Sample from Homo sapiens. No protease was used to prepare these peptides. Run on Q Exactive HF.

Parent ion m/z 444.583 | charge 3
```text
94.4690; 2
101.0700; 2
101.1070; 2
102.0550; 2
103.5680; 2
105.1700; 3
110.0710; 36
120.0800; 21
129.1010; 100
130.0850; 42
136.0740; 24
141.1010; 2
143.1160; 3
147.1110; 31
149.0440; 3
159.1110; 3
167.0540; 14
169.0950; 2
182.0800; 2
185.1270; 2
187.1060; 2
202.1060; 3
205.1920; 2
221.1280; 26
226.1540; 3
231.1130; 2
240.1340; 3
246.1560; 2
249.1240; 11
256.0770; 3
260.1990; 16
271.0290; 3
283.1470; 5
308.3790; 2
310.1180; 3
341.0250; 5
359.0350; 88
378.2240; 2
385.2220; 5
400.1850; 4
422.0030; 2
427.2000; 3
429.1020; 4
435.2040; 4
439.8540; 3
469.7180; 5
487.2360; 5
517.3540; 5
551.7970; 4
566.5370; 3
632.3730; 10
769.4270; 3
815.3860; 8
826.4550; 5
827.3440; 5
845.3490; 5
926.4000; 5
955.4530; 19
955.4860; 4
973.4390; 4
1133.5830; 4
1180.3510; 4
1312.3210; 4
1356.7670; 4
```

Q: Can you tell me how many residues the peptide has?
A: Length: 12 residues.

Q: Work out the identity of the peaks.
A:
101.1070	a1
102.0550	imm E
110.0710	imm H
120.0800	imm F
129.1010	y1-H2O
130.0850	y1-NH3
147.1110	y1
260.1990	y2
310.1180	internal GHD
385.2220	y7^2+
435.2040	b8-NH3^2+
469.7180	y9-NH3^2+
487.2360	b9^2+
517.3540	y5
551.7970	y10^2+
632.3730	y6
769.4270	y7
815.3860	b7
826.4550	y8
955.4530	b9-H2O
955.4860	y9
973.4390	b9

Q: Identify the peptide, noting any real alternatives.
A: KTFEGHDASVLK (99%)

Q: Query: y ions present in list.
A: y1, y2, y5, y6, y7, y8, y9 and y10.

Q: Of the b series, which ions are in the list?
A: b7 and b9.

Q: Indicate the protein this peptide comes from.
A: Transducin beta-like protein 3 (TBL3, Q12788), residues 557 to 568.

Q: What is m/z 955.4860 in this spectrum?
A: The signal at m/z 955.4860 corresponds to y9, namely the last 9 residues (EGHDASVLK), charge 1+.